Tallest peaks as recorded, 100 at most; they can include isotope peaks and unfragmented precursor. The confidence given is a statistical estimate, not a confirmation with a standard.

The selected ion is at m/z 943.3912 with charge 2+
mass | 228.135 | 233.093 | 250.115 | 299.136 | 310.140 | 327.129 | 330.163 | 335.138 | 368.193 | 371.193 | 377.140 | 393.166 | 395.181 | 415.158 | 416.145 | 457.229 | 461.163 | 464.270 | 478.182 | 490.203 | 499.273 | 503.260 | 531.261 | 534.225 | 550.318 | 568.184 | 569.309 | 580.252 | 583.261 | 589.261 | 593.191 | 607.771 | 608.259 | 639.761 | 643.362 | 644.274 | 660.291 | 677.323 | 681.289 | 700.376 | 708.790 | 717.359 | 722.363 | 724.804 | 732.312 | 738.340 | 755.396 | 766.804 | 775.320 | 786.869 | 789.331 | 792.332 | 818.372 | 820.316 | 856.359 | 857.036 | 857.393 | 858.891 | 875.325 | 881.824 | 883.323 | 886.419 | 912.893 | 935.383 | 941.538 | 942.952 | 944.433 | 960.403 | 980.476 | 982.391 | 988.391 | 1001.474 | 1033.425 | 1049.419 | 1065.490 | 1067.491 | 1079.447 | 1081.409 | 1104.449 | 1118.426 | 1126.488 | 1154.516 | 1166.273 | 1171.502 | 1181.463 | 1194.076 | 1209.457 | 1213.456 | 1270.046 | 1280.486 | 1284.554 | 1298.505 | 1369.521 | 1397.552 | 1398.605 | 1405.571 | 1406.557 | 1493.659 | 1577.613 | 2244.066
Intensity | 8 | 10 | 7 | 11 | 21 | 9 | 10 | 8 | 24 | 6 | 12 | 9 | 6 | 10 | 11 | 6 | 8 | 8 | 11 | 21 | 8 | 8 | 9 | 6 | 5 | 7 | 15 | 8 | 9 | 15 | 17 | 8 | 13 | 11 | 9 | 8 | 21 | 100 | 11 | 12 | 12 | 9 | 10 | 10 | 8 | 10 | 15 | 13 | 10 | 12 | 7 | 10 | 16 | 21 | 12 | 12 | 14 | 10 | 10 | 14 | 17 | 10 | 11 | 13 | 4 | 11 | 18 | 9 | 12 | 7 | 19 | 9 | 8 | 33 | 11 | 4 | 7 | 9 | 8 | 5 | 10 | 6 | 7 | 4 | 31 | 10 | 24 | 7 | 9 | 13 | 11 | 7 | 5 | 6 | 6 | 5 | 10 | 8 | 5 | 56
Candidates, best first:
  YYYVC[Carbamidomethyl]HYC[Carbamidomethyl]PVGNYQ | 0.99
Chemical formula: C87H112N20O24S2
Theoretical neutral mass: 1884.7600 Da
Intensity explained: 28%
Source protein: Cysteine-rich secretory protein 1 (Crisp1, Q03401)
Residues: 164-177
Species: Mus musculus
Cleavage: one end was not made by the enzyme
Order taken from the database: C5-Y7, P9-V10, G11-N12, Y13-Q14
Matched peaks: 677.323 (y6), 1049.419 (b7), 368.193 (internal PVGN), 1209.457 (b8), 660.291 (y6-NH3), 490.203 (b3), 310.140 (y2), 820.316 (y7-NH3), 589.261 (b4), 1280.486 (y10-NH3), 299.136 (a2), 327.129 (b2), 461.163 (internal C[Carbamidomethyl]HY), 335.138 (internal GNY), 1405.571 (b10)

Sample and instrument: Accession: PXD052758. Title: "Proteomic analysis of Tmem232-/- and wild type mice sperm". Sampled organism(s): Mus musculus. Sample details: material: sperm from caudal epididymis; time: 8 weeks old; multiplexed genotypes: Tmem232 knockout and wild type. The peptides result from digestion with trypsin. Source instrument: timsTOF Pro. The peak lists were processed by MaxQuant, which moves fragments of known charge to their 1+ m/z.